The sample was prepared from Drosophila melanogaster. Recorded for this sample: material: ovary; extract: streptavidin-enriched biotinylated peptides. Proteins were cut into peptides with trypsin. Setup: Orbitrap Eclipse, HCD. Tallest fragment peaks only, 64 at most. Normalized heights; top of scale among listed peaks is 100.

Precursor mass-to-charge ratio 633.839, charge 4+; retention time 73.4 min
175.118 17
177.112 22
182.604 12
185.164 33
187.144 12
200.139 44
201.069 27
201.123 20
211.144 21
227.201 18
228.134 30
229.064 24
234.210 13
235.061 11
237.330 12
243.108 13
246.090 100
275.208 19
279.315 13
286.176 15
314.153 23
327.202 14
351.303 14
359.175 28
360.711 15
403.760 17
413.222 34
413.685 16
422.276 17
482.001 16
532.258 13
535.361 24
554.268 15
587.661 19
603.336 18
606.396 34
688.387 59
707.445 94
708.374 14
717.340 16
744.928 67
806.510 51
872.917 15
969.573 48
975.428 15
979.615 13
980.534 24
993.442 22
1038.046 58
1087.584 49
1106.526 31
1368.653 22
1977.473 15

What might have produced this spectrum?
MNLVDFERPNFSLYVTALFKK (confidence 0.99)

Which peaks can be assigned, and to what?
y2 275.208; y3 422.276; y4 535.361; y5 606.396; y6 707.445; y7 806.510; y7++ 403.760; y8 969.573; y16++ 980.534; y17++ 1038.046; y18++ 1087.584; b2 246.090; b3 359.175; b2-NH3 229.064; int. NL-CO 200.139; int. SL 201.123; int. NL 228.134; int. TAL 286.176; int. NLV 327.202

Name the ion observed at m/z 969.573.
The peak at m/z 969.573 comes from y8, that is, the last 8 residues (YVTALFKK), charge 1+.

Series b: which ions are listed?
b2 and b3.

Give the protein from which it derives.
Heparanase (Dmel\CG14309, Q9VE79), residues 284 to 304.

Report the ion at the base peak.
The peak at m/z 246.090 is assigned to b2, which represents the first 2 residues (MN), charge 1+.